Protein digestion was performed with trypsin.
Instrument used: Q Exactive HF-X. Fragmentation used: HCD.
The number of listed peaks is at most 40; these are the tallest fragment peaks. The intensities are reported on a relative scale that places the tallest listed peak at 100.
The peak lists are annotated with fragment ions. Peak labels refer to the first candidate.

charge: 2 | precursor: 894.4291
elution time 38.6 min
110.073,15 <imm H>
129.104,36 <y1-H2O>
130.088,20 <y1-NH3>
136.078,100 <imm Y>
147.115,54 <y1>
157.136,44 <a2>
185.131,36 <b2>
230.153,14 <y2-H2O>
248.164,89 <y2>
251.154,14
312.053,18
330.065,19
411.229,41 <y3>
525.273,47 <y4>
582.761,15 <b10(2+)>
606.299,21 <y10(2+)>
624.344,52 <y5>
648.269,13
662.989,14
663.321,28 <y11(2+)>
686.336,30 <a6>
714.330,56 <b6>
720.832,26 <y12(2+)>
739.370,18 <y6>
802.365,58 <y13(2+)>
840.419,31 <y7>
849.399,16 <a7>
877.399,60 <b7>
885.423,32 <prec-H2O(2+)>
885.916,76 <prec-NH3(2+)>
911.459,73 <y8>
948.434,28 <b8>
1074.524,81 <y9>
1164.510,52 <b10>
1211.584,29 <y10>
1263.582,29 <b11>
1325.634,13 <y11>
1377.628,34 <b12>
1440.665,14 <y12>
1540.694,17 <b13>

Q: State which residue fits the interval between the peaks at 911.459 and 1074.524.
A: Difference 163.065, in line with tyrosine (Y) (residue mass 163.063).

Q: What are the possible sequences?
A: ALYDNHYATDVNYTK (almost certain)

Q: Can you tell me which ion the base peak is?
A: Assignment for m/z 136.078: imm Y, i.e. the immonium ion of tyrosine.

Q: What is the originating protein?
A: Endolytic transglycosylase MltG (KII88_02315, A0AB35FY68, Leuconostoc gelidum), residues 400 to 414; number of other genes with the same peptide: 1.